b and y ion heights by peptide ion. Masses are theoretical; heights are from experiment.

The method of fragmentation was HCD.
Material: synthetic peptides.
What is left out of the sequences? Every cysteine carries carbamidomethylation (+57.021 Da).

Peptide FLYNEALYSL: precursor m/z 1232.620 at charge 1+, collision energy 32
219.134 <10>(y(2)+) 261.160 <94>(b(2)+) 382.197 <14>(y(3)+) 424.223 <56>(b(3)+) 538.266 <32>(b(4)+) 667.309 <86>(b(5)+) 738.346 <100>(b(6)+) 851.430 <32>(b(7)+)
1014.493 <10>(b(8)+)

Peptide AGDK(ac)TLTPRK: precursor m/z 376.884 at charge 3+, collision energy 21
129.066 <8>(b(2)+) 200.637 <3>(y(3)++) 251.161 <2>(y(4)++) 358.227 <2>(y(6)++) 365.193 <2>(b(7)++) 400.267 <28>(y(3)+) 414.198 <2>(b(4)+) 443.279 <15>(y(7)++)
500.793 <34>(y(8)++) 501.314 <23>(y(4)+) 515.246 <6>(b(5)+) 529.304 <100>(y(9)++) 614.398 <8>(y(5)+) 628.330 <4>(b(6)+) 715.446 <9>(y(6)+)

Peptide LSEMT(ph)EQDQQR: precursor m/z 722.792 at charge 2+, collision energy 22
175.119 <9>(y(1)+) 201.123 <4>(b(2)+) 303.178 <10>(y(2)+) 330.166 <12>(b(3)+) 431.236 <14>(y(3)+) 461.206 <9>(b(4)+) 546.263 <21>(y(4)+) 622.734 <21>(y(9)++)
666.250 <22>(y(10)++) 674.322 <100>(y(5)+) 803.364 <14>(y(6)+) 899.322 <9>(b(7)+) 984.378 <20>(y(7)+) 1014.349 <6>(b(8)+) 1115.419 <14>(y(8)+) 1244.461 <6>(y(9)+)